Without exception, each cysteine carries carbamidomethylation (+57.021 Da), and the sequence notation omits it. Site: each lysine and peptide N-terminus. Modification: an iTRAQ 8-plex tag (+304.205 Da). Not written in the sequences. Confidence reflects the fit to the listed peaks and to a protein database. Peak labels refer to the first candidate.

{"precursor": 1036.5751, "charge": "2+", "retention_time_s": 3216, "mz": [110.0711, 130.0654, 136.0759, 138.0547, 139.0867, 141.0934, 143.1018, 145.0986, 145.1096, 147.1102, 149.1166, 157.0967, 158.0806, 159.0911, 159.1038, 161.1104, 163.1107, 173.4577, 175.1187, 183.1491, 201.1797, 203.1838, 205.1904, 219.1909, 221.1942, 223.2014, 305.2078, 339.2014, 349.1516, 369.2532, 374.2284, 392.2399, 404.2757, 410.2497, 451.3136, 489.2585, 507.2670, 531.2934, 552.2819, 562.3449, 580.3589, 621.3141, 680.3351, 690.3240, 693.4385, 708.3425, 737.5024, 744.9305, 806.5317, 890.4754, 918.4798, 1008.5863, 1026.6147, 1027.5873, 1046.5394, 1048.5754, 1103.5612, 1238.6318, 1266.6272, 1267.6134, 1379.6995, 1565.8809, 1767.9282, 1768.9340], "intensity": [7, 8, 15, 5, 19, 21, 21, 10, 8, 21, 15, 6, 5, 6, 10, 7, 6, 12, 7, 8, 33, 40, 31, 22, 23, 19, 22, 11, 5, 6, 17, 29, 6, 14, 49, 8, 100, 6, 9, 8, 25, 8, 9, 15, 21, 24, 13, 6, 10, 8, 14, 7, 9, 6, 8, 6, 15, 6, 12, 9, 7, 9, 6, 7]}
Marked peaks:
y1 +K	451.3136
y2 +E	580.3589
y3 +I	693.4385
y4 +I	806.5317
y6 +GY	1026.6147
y12	1565.8809
b1 +S	392.2399
b2 +N(+0.98)	507.2670
b4 +GG	621.3141
b5 +S	708.3425
b7 +PI	918.4798
b8 +Q	1046.5394
b9 +G	1103.5612
b10 +Y	1266.6272
b11 +I	1379.6995
y2-H2O	562.3449
y6-H2O	1008.5863
b2-H2O	489.2585
b5-H2O	690.3240
a10	1238.6318
precursor-H2O++	1027.5873
PIQ internal	339.2014
QGY internal	349.1516
immonium Y	136.0759
Best candidate: SN(+0.98)GGSPIQGYIIEK (high)
Modified residues: deamidation on N2; Elemental formula: C78[13C]14H150N22[15N]2O29; Cleavages seen: 11 of 13; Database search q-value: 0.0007; Neutral mass: 2071.136 Da; Residues whose order the peaks leave open: P6-I7

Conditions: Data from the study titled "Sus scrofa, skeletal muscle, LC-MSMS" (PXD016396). The sample material stems from Sus scrofa domesticus. Experimental condition: run type: fraction series; strain: Duroc x Landrace x Large White crossbred; material: longissimus dorsi skeletal muscle; multiplexed diets: control (1.31% lysine), lysine deficiency (0.83% lysine), lysine rescue, pooled reference; fraction: 12. Protease used: trypsin. Instrument = Orbitrap Fusion; fragmentation = HCD.